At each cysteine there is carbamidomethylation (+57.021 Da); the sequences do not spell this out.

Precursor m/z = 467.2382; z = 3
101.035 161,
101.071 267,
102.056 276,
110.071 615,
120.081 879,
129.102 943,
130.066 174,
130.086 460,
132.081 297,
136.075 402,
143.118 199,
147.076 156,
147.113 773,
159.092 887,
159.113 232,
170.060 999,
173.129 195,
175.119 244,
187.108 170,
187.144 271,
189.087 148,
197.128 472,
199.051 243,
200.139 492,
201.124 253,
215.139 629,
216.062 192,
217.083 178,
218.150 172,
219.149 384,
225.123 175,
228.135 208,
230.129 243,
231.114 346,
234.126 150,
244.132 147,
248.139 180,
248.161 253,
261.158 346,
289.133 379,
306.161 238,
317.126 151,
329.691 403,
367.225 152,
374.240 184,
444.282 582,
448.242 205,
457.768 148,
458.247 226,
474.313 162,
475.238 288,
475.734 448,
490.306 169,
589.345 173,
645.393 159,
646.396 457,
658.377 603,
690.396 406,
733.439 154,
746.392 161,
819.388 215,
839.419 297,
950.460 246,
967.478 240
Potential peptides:
  WFVQEEHPVTK - confident, 99%
Modifications: none; Formula: C66H94N16O18; Monoisotopic mass: 1398.6932 Da; Mass error: -0.3 ppm; Explained intensity: 37%; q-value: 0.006; Order taken from the database: W1-V3, E5-H7, P8-V9
Annotation: 101.07 (imm. Q); 102.06 (imm. E); 110.07 (imm. H); 120.08 (imm. F); 129.10 (y1-H2O); 130.09 (y1-NH3); 147.11 (y1); 159.09 (imm. W); 248.16 (y2); 306.16 (a2); 444.28 (y4); 475.24 (y8-H2O(2+)); 475.73 (y8-NH3(2+)); 839.42 (y7); 950.46 (y8-NH3); 967.48 (y8)

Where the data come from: For digestion, trypsin was used. Precursors were fragmented using HCD.